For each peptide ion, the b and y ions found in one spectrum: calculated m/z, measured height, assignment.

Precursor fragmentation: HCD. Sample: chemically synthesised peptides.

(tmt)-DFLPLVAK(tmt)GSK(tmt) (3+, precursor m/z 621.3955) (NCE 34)
345.197 100 b1
376.276 10 y1
439.297 5 y4(2+)
463.308 3 y2
474.816 11 y5(2+)
492.266 8 b2
520.329 12 y3
524.350 8 y6(2+)
605.350 16 b3
629.418 55 y8(2+)
671.929 9 b8(2+)
685.960 8 y9(2+)
700.439 2 b9(2+)
702.402 1 b4
743.955 2 b10(2+)
759.495 72 y10(2+)
815.486 4 b5
877.587 3 y4
948.624 5 y5
985.592 1 b7
1047.693 2 y6
1257.829 2 y8

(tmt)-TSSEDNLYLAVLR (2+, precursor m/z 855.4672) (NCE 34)
175.119 100 y1
288.203 18 y2
331.218 56 b1
387.271 12 y3
418.250 24 b2
458.309 18 y4
505.282 14 b3
571.393 12 y5
634.325 21 b4
734.456 15 y6
749.352 74 b5
863.394 41 b6
961.583 67 y8
976.478 50 b7
1076.610 15 y9
1139.542 29 b8
1205.652 8 y10
1252.626 15 b9
1292.684 11 y11
1323.663 17 b10
1379.717 23 y12
1422.731 8 b11
1535.815 6 b12

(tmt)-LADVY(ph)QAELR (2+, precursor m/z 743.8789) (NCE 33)
175.119 61 y1
288.203 100 y2
343.254 56 b1
414.291 32 b2
417.246 11 y3
488.283 7 y4
529.318 93 b3
616.341 4 y5
628.387 29 b4
859.371 11 y6
871.416 14 b5
958.439 53 y7
999.475 14 b6
1070.512 19 b7
1073.466 17 y8
1144.503 38 y9
1199.555 41 b8
1312.639 14 b9

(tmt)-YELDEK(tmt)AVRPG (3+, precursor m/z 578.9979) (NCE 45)
173.092 100 y2
329.193 22 y3
393.234 46 b1
428.262 14 y4
428.782 16 y6(2+)
493.303 59 y7(2+)
499.299 20 y5
522.276 84 b2
550.817 6 y8(2+)
607.359 20 y9(2+)
618.847 59 b6(2+)
635.360 25 b3
654.366 29 b7(2+)
671.880 10 y10(2+)
703.900 13 b8(2+)
750.387 79 b4
830.477 14 b10(2+)
856.557 3 y6
879.430 19 b5
985.599 6 y7
1100.626 6 y8
1213.710 4 y9
1342.753 4 y10

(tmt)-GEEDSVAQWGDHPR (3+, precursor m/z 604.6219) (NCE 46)
175.119 39 y1
205.119 3 y3(2+)
272.172 45 y2
287.192 9 b1
409.231 57 y3
416.234 24 b2
524.258 2 y4
545.277 23 b3
581.279 16 y5
660.304 100 b4
747.336 49 b5
767.358 10 y6
846.404 9 b6
895.417 2 y7
917.441 4 b7
966.454 3 y8

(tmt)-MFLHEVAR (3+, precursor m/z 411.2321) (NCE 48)
175.119 42 y1
246.156 8 y2
345.224 14 y3
361.211 100 b1
474.267 17 y4
508.279 41 b2
611.326 5 y5
621.363 8 b3

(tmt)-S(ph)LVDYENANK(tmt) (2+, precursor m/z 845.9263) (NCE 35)
376.276 89 y1
397.169 55 b1
490.319 70 y2
510.253 6 b2
561.356 63 y3
609.321 19 b3
675.399 82 y4
724.348 29 b4
804.441 47 y5
887.411 5 b5
967.505 100 y6
1082.532 65 y7
1181.600 37 y8
1294.684 28 y9

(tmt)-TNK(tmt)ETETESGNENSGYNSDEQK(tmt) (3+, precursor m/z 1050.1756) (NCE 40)
376.276 100 y1
466.284 34 b4(2+)
504.334 92 y2
581.329 52 b6(2+)
631.853 30 b7(2+)
633.377 92 y3
696.375 83 b8(2+)
739.891 23 b9(2+)
748.404 42 y4
768.401 30 b10(2+)
825.423 60 b11(2+)
835.436 58 y5
889.944 29 b12(2+)
949.479 83 y6
1112.542 24 y7
1161.652 29 b6
1169.564 52 y8
1256.596 27 y9
1262.699 24 b7
1391.742 23 b8